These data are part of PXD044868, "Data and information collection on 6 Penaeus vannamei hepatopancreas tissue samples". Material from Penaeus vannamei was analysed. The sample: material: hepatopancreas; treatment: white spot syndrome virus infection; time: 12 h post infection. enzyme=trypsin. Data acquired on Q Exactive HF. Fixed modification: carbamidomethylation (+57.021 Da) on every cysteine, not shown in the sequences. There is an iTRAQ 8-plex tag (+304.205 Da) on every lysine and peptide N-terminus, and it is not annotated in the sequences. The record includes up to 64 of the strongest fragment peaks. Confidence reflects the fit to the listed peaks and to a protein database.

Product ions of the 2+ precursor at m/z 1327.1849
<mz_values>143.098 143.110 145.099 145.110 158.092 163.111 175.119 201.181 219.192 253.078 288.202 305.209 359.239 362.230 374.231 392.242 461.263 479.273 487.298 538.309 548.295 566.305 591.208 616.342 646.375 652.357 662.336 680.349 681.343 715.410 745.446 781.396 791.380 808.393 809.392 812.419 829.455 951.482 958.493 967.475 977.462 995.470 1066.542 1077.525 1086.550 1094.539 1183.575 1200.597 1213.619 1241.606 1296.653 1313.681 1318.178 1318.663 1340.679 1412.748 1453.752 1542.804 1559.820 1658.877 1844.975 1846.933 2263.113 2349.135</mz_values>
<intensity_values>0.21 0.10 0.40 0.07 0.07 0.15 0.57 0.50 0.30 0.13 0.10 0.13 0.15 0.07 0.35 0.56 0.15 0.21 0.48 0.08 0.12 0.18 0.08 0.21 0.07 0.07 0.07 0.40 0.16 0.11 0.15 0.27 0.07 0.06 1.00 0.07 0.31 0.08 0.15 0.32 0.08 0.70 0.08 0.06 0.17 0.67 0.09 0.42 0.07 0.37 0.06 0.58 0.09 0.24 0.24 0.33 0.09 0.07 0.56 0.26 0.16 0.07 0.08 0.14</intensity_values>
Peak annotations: y1 +R 175.119 | y2 +L 288.202 | y3 +A 359.239 | y4 +Q 487.298 | y5 +E 616.342 | y6 +V 715.410 | y7 +N 829.455 | y8 +E 958.493 | y9 +Q 1086.550 | y10 +N 1200.597 | y11 +L 1313.681 | y12 +V 1412.748 | y13 +F 1559.820 | y14 +V 1658.877 | y15 +W 1844.975 | b1 +S 392.242 | b2 +S 479.273 | b3 +S 566.305 | b4 +N 680.349 | b5 +E 809.392 | b6 +W 995.470 | b7 +V 1094.539 | b8 +F 1241.606 | b9 +V 1340.679 | b10 +L 1453.752 | y1-NH3 158.092 | y7-NH3 812.419 | y10-NH3 1183.575 | y11-NH3 1296.653 | y13-NH3 1542.804 | b2-H2O 461.263 | b3-H2O 548.295 | b4-H2O 662.336 | b5-H2O 791.380 | b6-H2O 977.462 | b7-NH3 1077.525 | b18-NH3 2349.135 | a3 538.309 | a4 652.357 | a5 781.396 | a6 967.475 | a7 1066.542 | a8 1213.619 | p-H2O(2+) 1318.178 | p-NH3(2+) 1318.663
Peptide call: SSSNEWVFVLNQENVEQALR
P(correct): 99%
Other possibilities: none in contention
Modifications: only the fixed ones
Formula: C109[13C]7H181N32[15N]O38
Calculated mass: 2652.3450 Da
Matched intensity: 78%
Backbone bonds with an ion: 19 of 19
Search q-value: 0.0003
Protein's organism: Penaeus vannamei
Residues the ladder does not order: none